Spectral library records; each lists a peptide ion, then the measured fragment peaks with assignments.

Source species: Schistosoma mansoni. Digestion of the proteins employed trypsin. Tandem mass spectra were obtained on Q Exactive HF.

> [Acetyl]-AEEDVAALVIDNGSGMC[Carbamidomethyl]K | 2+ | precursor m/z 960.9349
147.084 5
147.112 5 y1
169.113 3
199.386 20
199.398 4
199.416 3
199.520 3
212.416 3
214.832 3
233.925 3
241.082 9 internal EE-H2O
243.097 31 b2
250.398 3
259.092 6 internal EE
278.693 3
289.132 5 y2-H2O
307.142 26 y2
317.898 3
356.107 27 internal EED-H2O
368.599 4
372.138 18 b3
374.118 59 internal EED
404.123 4
422.231 4
438.184 6 y3
455.176 6
469.158 9 b4-H2O
484.119 4
487.165 76 b4
495.203 13 y4
558.239 8 a5
568.224 6 b5-H2O
582.234 5 y5
586.234 80 b5
639.257 26 y6
657.271 100 b6
728.308 53 b7
753.300 41 y7
841.395 8 b8
866.997 6
868.329 45 y8
981.410 63 y9
984.518 6
1080.477 63 y10
1193.558 42 y11
1264.604 31 y12
1335.636 15 y13
1407.615 7
1603.252 6
Probability: 99%

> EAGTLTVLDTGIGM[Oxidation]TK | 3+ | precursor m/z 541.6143
120.081 31
130.086 8 y1-NH3
136.075 15
147.113 10 y1
155.081 19
159.076 16
173.092 12 a2
173.128 34
175.118 44
183.076 17 b2-H2O
183.112 9
185.164 14
186.123 14
187.144 17
201.123 49
215.138 26
229.118 28
230.149 10 y2-H2O
243.133 8
248.160 22 y2
257.197 39
261.155 23
288.203 18
313.150 9
323.134 34
331.198 9 y3-CH4SO
341.145 48 b4-H2O
355.196 9
388.217 59 y4-CH4SO
393.718 26
393.748 11
408.224 15
424.184 9
436.218 20
452.216 95 y4
454.229 10 b5-H2O
458.307 16
501.302 21 y5-CH4SO
519.256 23
537.265 85
555.277 44 b6-H2O
558.323 60 y6-CH4SO
565.299 27 y5
622.322 100 y6
632.335 9
636.334 37
654.344 19 b7-H2O
659.370 41 y7-CH4SO
723.370 54 y7
755.380 11
756.388 23
774.395 64 y8-CH4SO
820.387 22 y8-H2O
838.395 76 y8
878.471 10
887.481 19 y9-CH4SO
933.468 46 y9-H2O
944.544 10
951.475 10 y9
1059.567 20
1081.546 71
1574.720 42
1574.998 54
1575.175 10
Probability: 99%

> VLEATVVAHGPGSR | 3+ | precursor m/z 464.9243
102.055 7 imm E
110.071 17 imm H
120.081 20
129.066 4
129.102 26
130.086 3
131.118 5
136.075 21
143.118 3
147.112 8
155.081 5 internal GP
173.092 10 internal AT
173.128 9 internal TV-CO
175.119 5 y1
183.076 4 internal EA-H2O
185.165 78 a2
197.987 7
199.143 3 internal VV
201.087 9 internal EA
201.123 12 internal TV
209.103 4 internal AH
213.159 23 b2
215.139 8 internal LE-CO
234.145 3
243.134 9 internal LE
254.149 10 internal ATV-H2O
261.156 4
266.113 4
272.160 4 internal ATV
275.207 7
284.123 14 internal EAT-H2O
302.134 10 internal EAT
305.657 5 y6^2
314.172 6 internal LEA
337.187 7
342.202 2 b3
355.197 9
374.239 3
383.191 13
397.207 2
401.202 3 internal EATV
416.225 17 y4
431.188 7
432.256 3
456.219 4 y5-NH3
473.246 66 y5
489.337 11
503.292 3
526.288 3 y11^2
588.406 10
610.304 61 y6
666.355 7
681.341 100 y7
687.403 5
735.477 8
780.410 88 y8
798.435 7
815.467 3
879.476 31 y9
909.462 2
978.562 5
980.520 18 y10
1051.564 8 y11
1271.536 2
Probability: 99%